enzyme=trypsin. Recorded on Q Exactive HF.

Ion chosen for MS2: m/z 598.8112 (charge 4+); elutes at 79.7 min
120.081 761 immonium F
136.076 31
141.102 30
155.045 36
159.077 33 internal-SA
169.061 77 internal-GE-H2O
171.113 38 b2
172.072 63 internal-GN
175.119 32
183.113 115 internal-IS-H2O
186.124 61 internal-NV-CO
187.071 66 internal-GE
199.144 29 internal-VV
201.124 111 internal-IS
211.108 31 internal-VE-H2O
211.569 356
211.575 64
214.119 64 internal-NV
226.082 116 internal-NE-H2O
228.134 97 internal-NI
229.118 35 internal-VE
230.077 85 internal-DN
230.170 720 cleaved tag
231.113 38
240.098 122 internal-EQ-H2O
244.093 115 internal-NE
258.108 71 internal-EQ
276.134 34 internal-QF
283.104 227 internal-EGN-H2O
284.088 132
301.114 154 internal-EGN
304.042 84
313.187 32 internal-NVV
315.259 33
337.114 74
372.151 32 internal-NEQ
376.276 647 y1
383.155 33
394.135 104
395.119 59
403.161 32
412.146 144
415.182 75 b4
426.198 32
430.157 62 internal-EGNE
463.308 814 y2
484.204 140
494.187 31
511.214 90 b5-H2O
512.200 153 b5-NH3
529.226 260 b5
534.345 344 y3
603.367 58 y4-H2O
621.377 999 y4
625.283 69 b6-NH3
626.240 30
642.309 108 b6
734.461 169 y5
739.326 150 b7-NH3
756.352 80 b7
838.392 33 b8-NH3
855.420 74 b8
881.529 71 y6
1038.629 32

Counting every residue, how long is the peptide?
Length: 20 residues.

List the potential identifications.
LGEDNINVVEGNEQFISASK[TMT6plex], probability 99%

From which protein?
Serine protease 1 (PRSS1, P00760, Bos taurus), residues 73 to 92.

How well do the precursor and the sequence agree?
The theoretical value, m/z 598.8103, yields a relative error of +1.5 ppm.

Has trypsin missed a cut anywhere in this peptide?
Missed sites: 0.

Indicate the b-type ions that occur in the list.
b2, b4, b5, b6, b7 and b8.